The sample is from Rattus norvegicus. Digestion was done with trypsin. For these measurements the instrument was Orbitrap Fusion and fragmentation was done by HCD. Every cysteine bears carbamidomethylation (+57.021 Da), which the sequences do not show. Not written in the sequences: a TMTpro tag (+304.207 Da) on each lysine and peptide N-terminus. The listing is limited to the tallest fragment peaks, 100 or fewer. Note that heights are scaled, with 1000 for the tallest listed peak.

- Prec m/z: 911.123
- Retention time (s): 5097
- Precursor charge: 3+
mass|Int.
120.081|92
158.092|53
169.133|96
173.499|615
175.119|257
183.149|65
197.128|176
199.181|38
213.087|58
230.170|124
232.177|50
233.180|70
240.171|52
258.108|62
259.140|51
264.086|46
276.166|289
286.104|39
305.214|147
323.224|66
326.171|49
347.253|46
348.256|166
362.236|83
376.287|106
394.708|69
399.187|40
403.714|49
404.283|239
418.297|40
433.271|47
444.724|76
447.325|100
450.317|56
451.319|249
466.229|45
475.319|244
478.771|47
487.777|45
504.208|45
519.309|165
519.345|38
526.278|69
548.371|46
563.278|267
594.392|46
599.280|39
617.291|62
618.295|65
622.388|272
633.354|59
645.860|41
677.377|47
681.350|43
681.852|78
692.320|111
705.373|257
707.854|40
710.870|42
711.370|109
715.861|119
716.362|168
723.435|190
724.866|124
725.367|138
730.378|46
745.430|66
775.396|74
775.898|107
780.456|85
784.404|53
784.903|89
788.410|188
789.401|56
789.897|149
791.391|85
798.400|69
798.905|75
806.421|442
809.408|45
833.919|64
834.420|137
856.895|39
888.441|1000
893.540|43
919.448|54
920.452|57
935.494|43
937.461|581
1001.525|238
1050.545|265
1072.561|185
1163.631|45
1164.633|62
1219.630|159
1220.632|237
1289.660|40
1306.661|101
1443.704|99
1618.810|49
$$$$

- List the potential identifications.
  VDGETMIIM[+15.9949]DSFALPVEGTETR, secure, 99%

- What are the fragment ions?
  m/z 175.119: y1
m/z 276.166: y2
m/z 563.278: y5
m/z 692.320: y6
m/z 791.391: y7
m/z 888.441: y8
m/z 444.724: y8 2+
m/z 1001.525: y9
m/z 1072.561: y10
m/z 1219.630: y11
m/z 1306.661: y12
m/z 404.283: b1
m/z 519.309: b2
m/z 705.373: b4
m/z 806.421: b5
m/z 937.461: b6
m/z 1050.545: b7
m/z 1163.631: b8
m/z 158.092: y1-NH3
m/z 259.140: y2-NH3
m/z 788.410: b5-H2O
m/z 919.448: b6-H2O
m/z 376.287: a1
m/z 677.377: a4
m/z 169.133: int(PV-CO)
m/z 197.128: int(PV)
m/z 326.171: int(PVE)
m/z 120.081: imm(F)
m/z 305.214: tag ion
m/z 920.452: b6-H2O M+1
m/z 1164.633: b8 M+1
m/z 1220.632: y11 M+1

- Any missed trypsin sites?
  None were missed.

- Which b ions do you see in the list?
  b1, b2, b4, b5, b6, b7 and b8.

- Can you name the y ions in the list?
  y1, y2, y5, y6, y7, y8, y9, y10, y11 and y12.

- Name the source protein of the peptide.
  COP9 signalosome complex subunit 5 (Cops5, F7EUU4), residues 140 to 161.